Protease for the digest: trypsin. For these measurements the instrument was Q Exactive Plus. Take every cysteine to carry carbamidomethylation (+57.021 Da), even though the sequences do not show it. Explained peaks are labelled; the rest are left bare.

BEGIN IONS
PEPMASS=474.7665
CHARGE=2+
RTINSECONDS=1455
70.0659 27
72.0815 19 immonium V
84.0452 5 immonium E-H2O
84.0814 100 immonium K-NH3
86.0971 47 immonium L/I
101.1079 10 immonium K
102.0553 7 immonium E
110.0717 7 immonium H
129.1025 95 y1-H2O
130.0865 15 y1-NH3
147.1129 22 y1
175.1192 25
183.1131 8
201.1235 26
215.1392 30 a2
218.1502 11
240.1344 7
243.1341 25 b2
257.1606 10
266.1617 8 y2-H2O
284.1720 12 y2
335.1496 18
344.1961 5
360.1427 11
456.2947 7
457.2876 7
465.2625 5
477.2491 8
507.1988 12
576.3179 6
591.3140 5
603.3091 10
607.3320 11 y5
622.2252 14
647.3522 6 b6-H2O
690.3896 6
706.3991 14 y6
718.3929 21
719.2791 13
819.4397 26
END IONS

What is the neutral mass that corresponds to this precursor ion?
The expression (m/z − 1.00728) × 2 evaluates to 947.518 Da.

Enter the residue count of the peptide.
A total of 8 residues.

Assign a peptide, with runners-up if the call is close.
LEVSHVHK
Estimated confidence: high

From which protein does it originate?
Protein rogdi homolog (Rogdi, Q3TDK6), residues 239 to 246.

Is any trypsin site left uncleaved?
There are none.

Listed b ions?
b2.